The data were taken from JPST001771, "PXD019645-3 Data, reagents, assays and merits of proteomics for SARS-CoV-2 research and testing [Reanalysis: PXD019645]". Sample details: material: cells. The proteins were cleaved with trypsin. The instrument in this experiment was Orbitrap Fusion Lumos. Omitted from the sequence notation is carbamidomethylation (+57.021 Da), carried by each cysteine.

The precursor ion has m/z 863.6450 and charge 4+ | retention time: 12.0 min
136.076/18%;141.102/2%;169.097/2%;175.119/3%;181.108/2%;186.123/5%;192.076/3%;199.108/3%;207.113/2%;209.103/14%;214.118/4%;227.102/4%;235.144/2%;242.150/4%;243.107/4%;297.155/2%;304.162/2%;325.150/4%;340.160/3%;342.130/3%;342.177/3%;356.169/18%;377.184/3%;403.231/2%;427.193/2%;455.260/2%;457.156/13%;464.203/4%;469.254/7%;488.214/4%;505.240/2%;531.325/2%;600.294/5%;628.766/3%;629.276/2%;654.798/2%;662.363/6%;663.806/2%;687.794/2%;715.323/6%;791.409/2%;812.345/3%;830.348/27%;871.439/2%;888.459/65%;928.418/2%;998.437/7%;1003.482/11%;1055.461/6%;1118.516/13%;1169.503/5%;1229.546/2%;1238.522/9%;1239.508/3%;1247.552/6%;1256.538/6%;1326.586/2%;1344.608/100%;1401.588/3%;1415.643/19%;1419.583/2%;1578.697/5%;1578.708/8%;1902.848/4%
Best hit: AHFIMDDPAGNSYLQNVYAPEDDPEMKVER
How sure: near certain, 99%
Elemental formula: C150H223N39O51S2; Precursor mass error: +0.4 ppm; Intensity explained: 94%
Identified fragments:
immonium Y	136.076
internal PA-28	141.102
internal PA	169.097
y1	175.119
a2	181.108
internal NV-28	186.123
internal PE-28	199.108
b2	209.103
internal NV	214.118
internal PE	227.102
internal LQ	242.150
internal QN	243.107
y2	304.162
internal PAGN	340.160
internal PED	342.130
internal QNV	342.177
b3	356.169
internal NVY	377.184
y3	403.231
internal PAGNS	427.193
internal LQNV	455.260
internal PEDD	457.156
b8^2	464.203
b4	469.254
internal QNVY	505.240
y4	531.325
b5	600.294
b12^2	628.766
y5	662.363
y11-18^2	663.806
b6	715.323
y6	791.409
b7-18	812.345
b7	830.348
y7-17	871.439
y7	888.459
b17-18^2	928.418
b9	998.437
y8	1003.482
b10	1055.461
y9	1118.516
b11	1169.503
y10-18	1229.546
b12-18	1238.522
b12-17	1239.508
y10	1247.552
b12	1256.538
y11-18	1326.586
y11	1344.608
b13-18	1401.588
y12	1415.643
b13	1419.583
y13	1578.708
y16-17	1902.848